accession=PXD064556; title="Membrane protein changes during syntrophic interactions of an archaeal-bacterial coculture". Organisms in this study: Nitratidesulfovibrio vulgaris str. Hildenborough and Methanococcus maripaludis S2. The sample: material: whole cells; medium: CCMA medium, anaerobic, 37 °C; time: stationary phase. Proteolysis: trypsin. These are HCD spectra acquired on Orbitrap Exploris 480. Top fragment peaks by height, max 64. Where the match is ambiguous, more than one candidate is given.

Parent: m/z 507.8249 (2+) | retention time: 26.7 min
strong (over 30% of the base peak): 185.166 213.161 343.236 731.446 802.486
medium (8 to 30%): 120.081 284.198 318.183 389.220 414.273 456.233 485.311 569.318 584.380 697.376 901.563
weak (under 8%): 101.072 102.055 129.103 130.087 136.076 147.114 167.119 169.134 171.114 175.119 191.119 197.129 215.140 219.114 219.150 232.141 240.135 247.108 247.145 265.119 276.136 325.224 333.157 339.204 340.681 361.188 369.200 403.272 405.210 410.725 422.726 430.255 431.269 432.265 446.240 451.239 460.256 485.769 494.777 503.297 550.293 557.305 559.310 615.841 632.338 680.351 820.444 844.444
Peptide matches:
* LVAFVAAPVK: 99%
Intensity explained: 79%; Cleavages seen: 8 of 9; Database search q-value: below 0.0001; From protein: Methyl-accepting chemotaxis protein (DVU_1884, Q72AV6); Protein positions: 184-193; Precursor neutral mass: 1013.635 Da; Residues the ladder does not order: P8-V9
Annotation: 147.114 y_1 | 343.236 y_3 | 414.273 y_4 | 485.311 y_5 | 584.380 y_6 | 731.446 y_7 | 802.486 y_8 | 901.563 y_9 | 213.161 b_2 | 284.198 b_3 | 431.269 b_4 | 129.103 y_1-H2O | 130.087 y_1-NH3 | 325.224 y_3-H2O | 185.166 a_2 | 403.272 a_4 | 169.134 PV-CO internal | 171.114 VA internal | 191.119 AF-CO internal | 197.129 PV internal | 219.114 AF internal | 219.150 FV-CO internal | 240.135 AAP internal | 247.145 FV internal | 318.183 VAF internal | 339.204 VAAP internal | 389.220 AFVA internal | 120.081 imm. F